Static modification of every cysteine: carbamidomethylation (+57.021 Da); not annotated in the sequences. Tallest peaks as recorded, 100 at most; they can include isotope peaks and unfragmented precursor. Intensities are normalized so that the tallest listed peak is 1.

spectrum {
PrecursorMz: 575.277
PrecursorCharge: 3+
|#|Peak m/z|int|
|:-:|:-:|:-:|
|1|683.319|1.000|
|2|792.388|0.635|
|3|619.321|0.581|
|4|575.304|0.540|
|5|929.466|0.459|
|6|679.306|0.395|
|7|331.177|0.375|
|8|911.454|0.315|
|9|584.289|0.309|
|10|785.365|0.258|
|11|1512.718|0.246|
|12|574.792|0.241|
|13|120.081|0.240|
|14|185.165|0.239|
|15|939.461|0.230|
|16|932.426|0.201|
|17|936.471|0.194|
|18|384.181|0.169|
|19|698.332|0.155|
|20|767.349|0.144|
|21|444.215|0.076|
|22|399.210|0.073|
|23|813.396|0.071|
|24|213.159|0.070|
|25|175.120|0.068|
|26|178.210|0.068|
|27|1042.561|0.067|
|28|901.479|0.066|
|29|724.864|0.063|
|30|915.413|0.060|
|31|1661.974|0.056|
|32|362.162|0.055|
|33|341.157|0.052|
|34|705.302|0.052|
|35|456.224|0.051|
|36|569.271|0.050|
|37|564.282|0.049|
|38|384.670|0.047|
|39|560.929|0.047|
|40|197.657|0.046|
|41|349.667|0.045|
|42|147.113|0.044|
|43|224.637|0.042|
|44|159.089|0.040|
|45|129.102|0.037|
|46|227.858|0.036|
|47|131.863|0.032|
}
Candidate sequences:
- RQNANNSFIDNTW(+15.99)K: 75%
Neutral mass: 1722.809 Da
Matched peaks: y1 +K (147.113); y4 +NTW(+15.99) (564.282); y5 +D (679.306); y6 +I (792.388); y7 +F (939.461); b3 +RQN (399.210); b5 +AN (584.289); b6 +N (698.332); b6^2 (349.667); b7 +S (785.365); b8 +F (932.426); y1-18 (129.102); y2-18 (331.177); b6-17^2 (341.157); b7-18 (767.349); b7-18^2 (384.181); b7-17^2 (384.670); b8-17 (915.413); parent-18^3 (569.271); Imm-F (120.081); Imm-W (159.089)

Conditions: Species listed for the study: Spodoptera frugiperda and Trichoplusia ni. Recorded for this sample: strain: High Five; material: cells; extract: tryptic peptides, high pH reversed-phase prefractionated; method: MaxQuant Andromeda peak list, HCD FTMS. Proteolytic enzyme: trypsin. These are deconvoluted peaks, so an ion of higher charge, the precursor included, can appear at its 1+ m/z.